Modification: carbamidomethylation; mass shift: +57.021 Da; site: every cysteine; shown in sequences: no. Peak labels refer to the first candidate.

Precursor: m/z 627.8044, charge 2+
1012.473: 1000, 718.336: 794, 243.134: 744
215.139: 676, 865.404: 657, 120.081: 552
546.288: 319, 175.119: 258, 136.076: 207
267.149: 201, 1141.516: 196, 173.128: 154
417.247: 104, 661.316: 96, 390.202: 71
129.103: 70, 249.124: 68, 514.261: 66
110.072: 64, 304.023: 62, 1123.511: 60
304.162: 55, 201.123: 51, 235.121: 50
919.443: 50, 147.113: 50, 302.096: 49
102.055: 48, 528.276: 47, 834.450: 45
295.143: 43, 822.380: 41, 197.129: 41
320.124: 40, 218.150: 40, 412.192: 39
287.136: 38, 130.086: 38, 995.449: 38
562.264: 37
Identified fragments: 175.12 y1 | 304.16 y2 | 417.25 y3 | 546.29 y4 | 661.32 y5 | 718.34 y6 | 865.40 y7 | 1012.47 y8 | 1141.52 y9 | 243.13 b2 | 390.20 b3 | 287.14 y2-NH3 | 528.28 y4-H2O | 995.45 y8-NH3 | 1123.51 y9-H2O | 215.14 a2 | 267.15 int. FF-CO | 295.14 int. FF | 302.10 int. GDE | 320.12 int. FGD | 102.06 imm(E) | 120.08 imm(F)
Best hit: IEFFGDEIER - 0.99
Modifications: none
Formula: C57H83N13O19
Explained intensity: 84%
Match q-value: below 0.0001
Source protein: UvrABC system protein B (uvrB, A0AAI8MHV7)
Observed mass: 1253.594 Da
Residues the ladder does not order: none

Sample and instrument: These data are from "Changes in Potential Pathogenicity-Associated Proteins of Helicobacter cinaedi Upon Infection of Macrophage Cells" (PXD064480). Sample organism: Helicobacter cinaedi CCUG 18818 = ATCC BAA-847. Peptides were generated by digestion with trypsin. Instrument | Q Exactive HF.